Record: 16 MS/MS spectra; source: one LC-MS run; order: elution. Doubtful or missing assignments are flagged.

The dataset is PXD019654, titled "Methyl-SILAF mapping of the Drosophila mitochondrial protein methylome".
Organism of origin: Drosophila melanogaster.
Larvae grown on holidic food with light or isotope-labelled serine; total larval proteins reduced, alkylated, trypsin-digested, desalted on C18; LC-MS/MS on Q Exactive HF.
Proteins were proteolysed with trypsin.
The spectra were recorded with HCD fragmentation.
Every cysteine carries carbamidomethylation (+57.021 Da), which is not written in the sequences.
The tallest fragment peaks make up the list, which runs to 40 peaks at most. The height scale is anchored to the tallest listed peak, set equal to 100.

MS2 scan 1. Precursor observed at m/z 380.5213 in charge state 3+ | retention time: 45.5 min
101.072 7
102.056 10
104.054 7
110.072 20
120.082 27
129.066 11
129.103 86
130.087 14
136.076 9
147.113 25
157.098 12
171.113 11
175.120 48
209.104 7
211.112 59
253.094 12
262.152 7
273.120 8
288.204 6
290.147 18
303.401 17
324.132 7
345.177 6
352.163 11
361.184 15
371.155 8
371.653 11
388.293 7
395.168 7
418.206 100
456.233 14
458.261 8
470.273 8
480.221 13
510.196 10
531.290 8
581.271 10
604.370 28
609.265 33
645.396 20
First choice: VDHAGELGADR
Certainty: 0.99
Could also be: n/a
PTMs: none
Theoretical neutral mass: 1138.5367 Da
Precursor error: +4.7 ppm
Cleavages seen: 7 of 10
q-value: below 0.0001
Organism: Drosophila melanogaster
Labelled peaks: 175.120 = y1 +R; 290.147 = y2 +D; 361.184 = y3 +A; 418.206 = y4 +G; 531.290 = y5 +L; 352.163 = b3 +VDH; 480.221 = b5 +AG; 609.265 = b6 +E; 273.120 = y2-NH3; 581.271 = a6; 324.132 = internal DHA; 395.168 = internal HAGE; 102.056 = imm(E); 110.072 = imm(H)

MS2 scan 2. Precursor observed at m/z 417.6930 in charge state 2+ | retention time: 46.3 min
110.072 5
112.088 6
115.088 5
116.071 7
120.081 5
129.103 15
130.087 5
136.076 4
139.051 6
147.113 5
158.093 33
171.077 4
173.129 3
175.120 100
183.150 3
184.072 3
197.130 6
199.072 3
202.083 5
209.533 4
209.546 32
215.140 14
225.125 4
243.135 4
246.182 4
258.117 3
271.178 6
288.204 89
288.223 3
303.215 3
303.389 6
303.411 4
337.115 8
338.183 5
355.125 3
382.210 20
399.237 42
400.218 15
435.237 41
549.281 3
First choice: [Gln->pyro-Glu]-QSSNPYR
Certainty: 0.99
Could also be: n/a
PTMs: cyclisation to pyroglutamate on the N-terminus
Theoretical neutral mass: 833.3668 Da
Precursor error: +5.6 ppm
Cleavages seen: 5 of 6
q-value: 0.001
Organism: Drosophila melanogaster
Labelled peaks: 175.120 = y1 +R; 338.183 = y2 +Y; 435.237 = y3 +P; 549.281 = y4 +N; 199.072 = b2 +[Gln->pyro-Glu]-QS; 158.093 = y1-NH3; 171.077 = a2; 112.088 = imm(R-NH3); 136.076 = imm(Y)

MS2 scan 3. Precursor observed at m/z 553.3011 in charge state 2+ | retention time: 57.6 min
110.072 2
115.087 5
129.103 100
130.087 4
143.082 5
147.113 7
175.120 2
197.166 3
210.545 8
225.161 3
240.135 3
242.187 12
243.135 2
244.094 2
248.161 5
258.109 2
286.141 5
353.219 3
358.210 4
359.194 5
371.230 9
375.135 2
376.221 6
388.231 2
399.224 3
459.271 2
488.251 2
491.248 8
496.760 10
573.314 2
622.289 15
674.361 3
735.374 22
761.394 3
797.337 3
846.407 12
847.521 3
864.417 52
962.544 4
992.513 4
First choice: LKELMDQTK
Certainty: 0.99
Could also be: n/a
PTMs: none
Theoretical neutral mass: 1104.5849 Da
Precursor error: +2.5 ppm
Cleavages seen: 8 of 8
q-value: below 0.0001
Labelled peaks: 147.113 = y1 +K; 248.161 = y2 +T; 376.221 = y3 +Q; 491.248 = y4 +D; 622.289 = y5 +M; 735.374 = y6 +L; 864.417 = y7 +E; 992.513 = y8 +K; 496.760 = y8²⁺; 242.187 = b2 +LK; 371.230 = b3 +E; 129.103 = y1-H2O; 130.087 = y1-NH3; 358.210 = y3-H2O; 359.194 = y3-NH3; 846.407 = y7-H2O; 488.251 = y8-NH3²⁺; 225.161 = b2-NH3; 353.219 = b3-H2O; 243.135 = internal EL; 244.094 = internal DQ; 375.135 = internal MDQ
Apparently also in the isolation window: ASCHIGGNVSTNAGGVR, 3+, precursor 552.94. Ions: 175.120 = y1; 388.231 = y4; 459.271 = y5; 573.314 = y6; 674.361 = y7; 761.394 = y8; 797.337 = b8

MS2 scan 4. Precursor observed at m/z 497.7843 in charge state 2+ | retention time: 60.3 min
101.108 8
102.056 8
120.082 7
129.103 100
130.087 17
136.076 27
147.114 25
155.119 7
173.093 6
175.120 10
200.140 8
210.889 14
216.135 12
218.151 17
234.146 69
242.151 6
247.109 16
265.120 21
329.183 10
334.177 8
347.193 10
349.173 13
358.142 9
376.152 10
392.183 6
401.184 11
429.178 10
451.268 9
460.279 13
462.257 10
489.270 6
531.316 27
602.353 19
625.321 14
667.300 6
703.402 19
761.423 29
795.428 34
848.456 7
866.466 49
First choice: KAGLYLDSK
Certainty: 0.99
Could also be: n/a
PTMs: none
Theoretical neutral mass: 993.5495 Da
Precursor error: +4.6 ppm
Cleavages seen: 7 of 8
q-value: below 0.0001
Organism: Drosophila melanogaster
Labelled peaks: 147.114 = y1 +K; 234.146 = y2 +S; 349.173 = y3 +D; 462.257 = y4 +L; 625.321 = y5 +Y; 795.428 = y7 +GL; 866.466 = y8 +A; 200.140 = b2 +KA; 761.423 = b7; 848.456 = b8 +S; 129.103 = y1-H2O; 130.087 = y1-NH3; 216.135 = y2-H2O; 101.108 = a1; 489.270 = parent-NH3²⁺; 242.151 = internal AGL; 334.177 = internal GLY; 392.183 = internal YLD; 136.076 = imm(Y)
Apparently also in the isolation window: EYTAAIEAK, 2+, precursor 498.26. Ions: 218.151 = y2; 347.193 = y3; 460.279 = y4; 531.316 = y5; 602.353 = y6; 703.402 = y7

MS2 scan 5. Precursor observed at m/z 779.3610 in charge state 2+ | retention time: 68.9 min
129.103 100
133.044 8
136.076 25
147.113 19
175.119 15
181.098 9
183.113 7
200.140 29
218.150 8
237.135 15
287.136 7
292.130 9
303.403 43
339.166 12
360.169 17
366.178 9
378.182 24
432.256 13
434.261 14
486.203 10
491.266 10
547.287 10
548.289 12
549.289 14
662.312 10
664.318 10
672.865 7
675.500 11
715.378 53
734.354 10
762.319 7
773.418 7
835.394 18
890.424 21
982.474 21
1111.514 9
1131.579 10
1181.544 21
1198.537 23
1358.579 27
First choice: AKCSEFTNEICAK
Certainty: 0.99
Could also be: n/a
PTMs: only the fixed ones
Theoretical neutral mass: 1556.6963 Da
Precursor error: +7.1 ppm
Cleavages seen: 10 of 12
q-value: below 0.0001
Organism: Drosophila melanogaster
Labelled peaks: 147.113 = y1 +K; 218.150 = y2 +A; 378.182 = y3 +C; 491.266 = y4 +I; 734.354 = y6 +NE; 835.394 = y7 +T; 982.474 = y8 +F; 1111.514 = y9 +E; 1198.537 = y10 +S; 1358.579 = y11 +C; 200.140 = b2 +AK; 360.169 = b3 +C; 129.103 = y1-H2O; 183.113 = b2-NH3; 133.044 = imm(C(cam))

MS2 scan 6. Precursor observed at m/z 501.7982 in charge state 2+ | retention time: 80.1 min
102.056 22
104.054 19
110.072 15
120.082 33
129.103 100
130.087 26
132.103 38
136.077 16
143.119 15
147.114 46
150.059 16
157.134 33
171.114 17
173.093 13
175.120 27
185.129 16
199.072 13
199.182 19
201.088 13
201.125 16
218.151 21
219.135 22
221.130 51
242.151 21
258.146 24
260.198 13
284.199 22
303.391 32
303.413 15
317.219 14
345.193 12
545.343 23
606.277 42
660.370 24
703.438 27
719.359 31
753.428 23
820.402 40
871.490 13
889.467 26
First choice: EAVTQLTLK
Certainty: 0.98
Could also be: n/a
PTMs: none
Theoretical neutral mass: 1001.5757 Da
Precursor error: +6.1 ppm
Cleavages seen: 4 of 8
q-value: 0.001
Labelled peaks: 147.114 = y1 +K; 260.198 = y2 +L; 703.438 = y6; 201.088 = b2 +EA; 129.103 = y1-H2O; 130.087 = y1-NH3; 102.056 = a1; 173.093 = a2
Apparently also in the isolation window: LGLLSEDQK, 2+, precursor 501.78. Ions: 171.114 = b2; 284.199 = b3; 606.277 = y5; 719.359 = y6; 889.467 = y8

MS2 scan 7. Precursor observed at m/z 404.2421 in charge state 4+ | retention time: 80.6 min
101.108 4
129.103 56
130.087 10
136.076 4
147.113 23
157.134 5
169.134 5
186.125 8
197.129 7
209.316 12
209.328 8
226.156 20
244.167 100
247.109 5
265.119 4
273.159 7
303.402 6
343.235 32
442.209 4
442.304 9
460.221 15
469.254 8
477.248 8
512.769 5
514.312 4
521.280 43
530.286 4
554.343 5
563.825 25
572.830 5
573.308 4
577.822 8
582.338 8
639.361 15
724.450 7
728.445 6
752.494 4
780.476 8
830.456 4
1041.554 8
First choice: EYKGITRPNIVVPK
Certainty: 0.90
Could also be: n/a
PTMs: none
Theoretical neutral mass: 1612.9301 Da
Precursor error: +5.7 ppm
Cleavages seen: 5 of 13
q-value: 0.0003
Organism: Drosophila melanogaster
Labelled peaks: 147.113 = y1 +K; 244.167 = y2 +P; 343.235 = y3 +V; 442.304 = y4 +V; 530.286 = b9²⁺; 129.103 = y1-H2O; 130.087 = y1-NH3; 226.156 = y2-H2O; 460.221 = b4-H2O; 573.308 = b5-H2O; 830.456 = b7-H2O; 1041.554 = b9-H2O; 521.280 = b9-H2O²⁺; 577.822 = b10-H2O²⁺; 265.119 = a2; 169.134 = internal VP-CO; 186.125 = internal KG; 197.129 = internal VP; 469.254 = internal TRPN; 101.108 = imm(K); 136.076 = imm(Y)

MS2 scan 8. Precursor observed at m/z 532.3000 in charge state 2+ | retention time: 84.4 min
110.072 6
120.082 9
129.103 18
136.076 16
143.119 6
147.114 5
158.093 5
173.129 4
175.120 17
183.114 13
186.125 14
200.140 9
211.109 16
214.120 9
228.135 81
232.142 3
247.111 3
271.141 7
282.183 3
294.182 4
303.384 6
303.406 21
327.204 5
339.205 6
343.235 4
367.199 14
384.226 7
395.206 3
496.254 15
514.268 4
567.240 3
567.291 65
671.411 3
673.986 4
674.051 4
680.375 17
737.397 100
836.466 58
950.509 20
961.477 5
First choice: INVGIATYGR
Certainty: 0.99
Could also be: n/a
PTMs: none
Theoretical neutral mass: 1062.5822 Da
Precursor error: +3.1 ppm
Cleavages seen: 9 of 9
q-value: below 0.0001
Organism: Drosophila melanogaster
Labelled peaks: 175.120 = y1 +R; 232.142 = y2 +G; 395.206 = y3 +Y; 496.254 = y4 +T; 567.291 = y5 +A; 680.375 = y6 +I; 737.397 = y7 +G; 836.466 = y8 +V; 950.509 = y9 +N; 228.135 = b2 +IN; 327.204 = b3 +V; 384.226 = b4 +G; 158.093 = y1-NH3; 211.109 = b2-NH3; 367.199 = b4-NH3; 200.140 = a2; 186.125 = internal NV-CO; 214.120 = internal NV; 271.141 = internal NVG; 136.076 = imm(Y)

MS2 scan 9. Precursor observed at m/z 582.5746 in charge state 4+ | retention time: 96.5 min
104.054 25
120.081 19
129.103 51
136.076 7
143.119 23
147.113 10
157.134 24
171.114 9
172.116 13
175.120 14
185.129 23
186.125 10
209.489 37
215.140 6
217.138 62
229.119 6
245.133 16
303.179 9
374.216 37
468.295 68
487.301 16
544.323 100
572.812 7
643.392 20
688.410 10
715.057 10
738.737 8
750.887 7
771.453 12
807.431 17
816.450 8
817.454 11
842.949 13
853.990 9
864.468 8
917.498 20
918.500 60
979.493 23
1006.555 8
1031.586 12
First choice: IAMGTFDKTRPPVAAGAVGLAQR
Certainty: 0.99
Could also be: n/a
PTMs: none
Theoretical neutral mass: 2326.2580 Da
Precursor error: +4.9 ppm
Cleavages seen: 12 of 22
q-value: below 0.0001
Organism: Drosophila melanogaster
Labelled peaks: 175.120 = y1 +R; 303.179 = y2 +Q; 374.216 = y3 +A; 487.301 = y4 +L; 544.323 = y5 +G; 643.392 = y6 +V; 771.453 = y8 +GA; 853.990 = y17²⁺; 1006.555 = y20²⁺ +GTF; 715.057 = y21³⁺ +M; 738.737 = y22³⁺ +A; 185.129 = b2 +IA; 807.431 = b16²⁺; 842.949 = b17²⁺ +A; 157.134 = a2; 143.119 = internal VA-CO; 171.114 = internal VA; 104.054 = imm(M); 120.081 = imm(F)

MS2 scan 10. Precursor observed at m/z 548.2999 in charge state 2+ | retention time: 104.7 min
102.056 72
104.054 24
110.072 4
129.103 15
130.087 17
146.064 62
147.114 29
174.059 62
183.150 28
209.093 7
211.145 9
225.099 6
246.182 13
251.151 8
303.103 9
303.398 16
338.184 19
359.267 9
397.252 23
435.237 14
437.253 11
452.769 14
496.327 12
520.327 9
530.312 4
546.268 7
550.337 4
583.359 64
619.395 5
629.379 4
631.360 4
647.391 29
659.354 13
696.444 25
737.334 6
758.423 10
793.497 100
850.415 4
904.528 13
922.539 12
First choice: [Acetyl]-MEPISHLVK
Certainty: 0.99
Could also be: n/a
PTMs: acetylation on the N-terminus
Theoretical neutral mass: 1094.5794 Da
Precursor error: +5.3 ppm
Cleavages seen: 8 of 8
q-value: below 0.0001
Organism: Drosophila melanogaster
Labelled peaks: 147.114 = y1 +K; 246.182 = y2 +V; 359.267 = y3 +L; 496.327 = y4 +H; 583.359 = y5 +S; 696.444 = y6 +I; 793.497 = y7 +P; 397.252 = y7²⁺; 922.539 = y8 +E; 174.059 = b1 +[Acetyl]-M; 303.103 = b2 +E; 737.334 = b6; 850.415 = b7 +L; 129.103 = y1-H2O; 130.087 = y1-NH3; 904.528 = y8-H2O; 452.769 = y8-H2O²⁺; 146.064 = a1; 183.150 = internal PI-CO; 211.145 = internal PI; 225.099 = internal SH; 251.151 = internal HL; 338.184 = internal ISH; 435.237 = internal PISH; 437.253 = internal SHLV; 647.391 = internal PISHLV; 102.056 = imm(E); 104.054 = imm(M); 110.072 = imm(H)

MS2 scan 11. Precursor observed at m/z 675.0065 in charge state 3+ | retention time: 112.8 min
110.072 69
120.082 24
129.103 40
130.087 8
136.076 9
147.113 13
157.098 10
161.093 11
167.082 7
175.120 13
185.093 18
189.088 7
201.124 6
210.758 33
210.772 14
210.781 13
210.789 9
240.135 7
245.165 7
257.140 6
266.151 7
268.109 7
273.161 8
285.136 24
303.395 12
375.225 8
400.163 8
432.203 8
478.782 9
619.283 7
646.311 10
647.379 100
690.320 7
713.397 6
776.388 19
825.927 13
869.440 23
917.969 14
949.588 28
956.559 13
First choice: TSPSVFIPRPETEEFMR
Certainty: 0.90
Could also be: n/a
PTMs: none
Theoretical neutral mass: 2021.9881 Da
Precursor error: +4.7 ppm
Cleavages seen: 6 of 16
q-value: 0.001
Labelled peaks: 175.120 = y1 +R; 646.311 = y10²⁺; 776.388 = y12²⁺ +FI; 825.927 = y13²⁺ +V; 869.440 = y14²⁺ +S; 917.969 = y15²⁺ +P; 189.088 = b2 +TS; 161.093 = a2; 120.082 = imm(F)

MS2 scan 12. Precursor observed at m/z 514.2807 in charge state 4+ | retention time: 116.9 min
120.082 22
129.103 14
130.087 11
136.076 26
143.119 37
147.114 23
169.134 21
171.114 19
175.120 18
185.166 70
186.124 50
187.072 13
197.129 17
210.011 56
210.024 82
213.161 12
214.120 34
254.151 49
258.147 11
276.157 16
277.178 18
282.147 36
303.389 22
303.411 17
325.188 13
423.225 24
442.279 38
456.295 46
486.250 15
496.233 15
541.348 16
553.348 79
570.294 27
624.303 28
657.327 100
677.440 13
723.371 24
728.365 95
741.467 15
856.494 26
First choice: NVIDTTLDNEVSTVPPAIR
Certainty: 0.60
Could also be: n/a
Labelled peaks: 175.120 = y1 +R; 456.295 = y4 +PAI; 553.348 = y5 +P; 277.178 = y5²⁺; 214.120 = b2 +NV; 186.124 = a2
Apparently also in the isolation window: EGIASFFEK, 2+, precursor 514.26. Ions: 147.114 = y1; 187.072 = b2; 276.157 = y2; 423.225 = y3; 570.294 = y4; 657.327 = y5; 728.365 = y6

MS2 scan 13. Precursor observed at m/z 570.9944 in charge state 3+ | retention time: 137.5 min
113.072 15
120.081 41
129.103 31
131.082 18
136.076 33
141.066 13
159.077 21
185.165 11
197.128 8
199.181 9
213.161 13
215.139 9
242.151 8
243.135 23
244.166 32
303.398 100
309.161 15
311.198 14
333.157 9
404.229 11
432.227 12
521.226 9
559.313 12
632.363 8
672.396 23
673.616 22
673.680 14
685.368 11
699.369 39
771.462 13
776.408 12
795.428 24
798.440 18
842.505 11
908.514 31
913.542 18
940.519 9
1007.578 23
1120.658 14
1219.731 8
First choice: VAKGDDLVAAVLESVPK
Certainty: 0.90
Could also be: n/a
PTMs: none
Theoretical neutral mass: 1709.9564 Da
Precursor error: +2.9 ppm
Cleavages seen: 7 of 16
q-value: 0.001
Organism: Drosophila melanogaster
Labelled peaks: 244.166 = y2 +PK; 559.313 = y5 +ESV; 672.396 = y6 +L; 771.462 = y7 +V; 842.505 = y8 +A; 913.542 = y9 +A; 699.369 = b7; 798.440 = b8 +V; 940.519 = b10 +AA; 129.103 = y1-H2O; 632.363 = b13-H2O²⁺; 242.151 = internal VAA

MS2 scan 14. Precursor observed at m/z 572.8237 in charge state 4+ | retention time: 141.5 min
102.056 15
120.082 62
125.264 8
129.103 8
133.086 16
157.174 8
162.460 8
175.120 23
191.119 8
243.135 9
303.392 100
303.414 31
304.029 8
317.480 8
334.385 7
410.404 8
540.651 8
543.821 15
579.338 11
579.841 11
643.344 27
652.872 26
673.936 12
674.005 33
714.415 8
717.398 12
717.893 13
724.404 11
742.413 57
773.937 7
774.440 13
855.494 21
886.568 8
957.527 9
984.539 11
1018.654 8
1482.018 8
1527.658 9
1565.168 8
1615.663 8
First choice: KTNLDAVIEFAIDDSLLVRR
Certainty: 0.90
Could also be: n/a
PTMs: none
Theoretical neutral mass: 2287.2536 Da
Precursor error: +5.3 ppm
Cleavages seen: 7 of 19
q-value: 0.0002
Organism: Drosophila melanogaster
Labelled peaks: 175.120 = y1 +R; 543.821 = y9²⁺; 579.338 = y10²⁺ +A; 652.872 = y11²⁺ +F; 717.398 = y12²⁺ +E; 773.937 = y13²⁺ +I; 643.344 = b6; 742.413 = b7 +V; 855.494 = b8 +I; 984.539 = b9 +E; 724.404 = b7-H2O; 714.415 = a7; 243.135 = internal IE; 102.056 = imm(E); 120.082 = imm(F); 579.841 = y10²⁺ 13C; 717.893 = y12²⁺ 13C; 774.440 = y13²⁺ 13C

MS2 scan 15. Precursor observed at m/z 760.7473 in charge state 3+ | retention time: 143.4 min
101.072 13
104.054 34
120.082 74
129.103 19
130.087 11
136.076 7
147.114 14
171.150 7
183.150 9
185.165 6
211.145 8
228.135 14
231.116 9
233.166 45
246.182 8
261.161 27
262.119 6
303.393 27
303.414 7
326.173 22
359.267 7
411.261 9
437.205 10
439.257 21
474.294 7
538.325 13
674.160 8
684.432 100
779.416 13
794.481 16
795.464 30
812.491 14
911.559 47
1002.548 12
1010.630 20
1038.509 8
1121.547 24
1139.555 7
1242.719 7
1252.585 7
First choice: FLFGGLSGMGATMVVQPLDLVK
Certainty: 0.99
Could also be: n/a
PTMs: none
Theoretical neutral mass: 2279.2058 Da
Precursor error: +6.3 ppm
Cleavages seen: 12 of 21
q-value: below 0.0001
Organism: Drosophila melanogaster
Labelled peaks: 147.114 = y1 +K; 246.182 = y2 +V; 359.267 = y3 +L; 474.294 = y4 +D; 684.432 = y6 +PL; 812.491 = y7 +Q; 911.559 = y8 +V; 1010.630 = y9 +V; 1242.719 = y11 +TM; 261.161 = b2 +FL; 779.416 = b8; 1038.509 = b11 +MGA; 1139.555 = b12 +T; 129.103 = y1-H2O; 130.087 = y1-NH3; 794.481 = y7-H2O; 795.464 = y7-NH3; 1121.547 = b12-H2O; 1252.585 = b13-H2O; 233.166 = a2; 183.150 = internal PL-CO; 211.145 = internal PL; 228.135 = internal VQ; 231.116 = internal MV; 262.119 = internal FGG; 326.173 = internal PLD; 439.257 = internal PLDL; 538.325 = internal PLDLV; 101.072 = imm(Q); 104.054 = imm(M); 120.082 = imm(F)

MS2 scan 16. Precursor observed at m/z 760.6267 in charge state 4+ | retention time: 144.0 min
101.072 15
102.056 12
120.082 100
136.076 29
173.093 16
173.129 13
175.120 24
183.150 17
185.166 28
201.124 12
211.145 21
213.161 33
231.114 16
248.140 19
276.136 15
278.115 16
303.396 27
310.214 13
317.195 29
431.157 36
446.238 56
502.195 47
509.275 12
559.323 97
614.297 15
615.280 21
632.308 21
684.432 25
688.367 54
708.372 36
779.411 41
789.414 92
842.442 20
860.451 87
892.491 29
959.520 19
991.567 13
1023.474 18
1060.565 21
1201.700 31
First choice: QFGDAIYNFQSMQHQIATVATEIEAAR
Certainty: 0.90
Could also be: n/a
PTMs: none
Theoretical neutral mass: 3038.4556 Da
Precursor error: +7.3 ppm
Cleavages seen: 11 of 26
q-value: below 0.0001
Labelled peaks: 175.120 = y1 +R; 317.195 = y3 +AA; 446.238 = y4 +E; 559.323 = y5 +I; 688.367 = y6 +E; 789.414 = y7 +T; 860.451 = y8 +A; 959.520 = y9 +V; 1060.565 = y10 +T; 276.136 = b2 +QF; 632.308 = b6; 842.442 = y8-H2O; 431.157 = b4-NH3; 502.195 = b5-NH3; 614.297 = b6-H2O; 615.280 = b6-NH3; 101.072 = a1; 248.140 = a2; 173.093 = internal AT; 173.129 = internal TV-CO; 201.124 = internal TV; 278.115 = internal YN; 102.056 = imm(E); 120.082 = imm(F); 136.076 = imm(Y)
Apparently also in the isolation window: VLVAENAAFNGFTAESLTPLVLAAQSQFK, 4+, precursor 759.91. Ions: 213.161 = b2; 509.275 = y4; 708.372 = y6; 779.411 = y7; 892.491 = y8; 991.567 = y9; 1201.700 = y11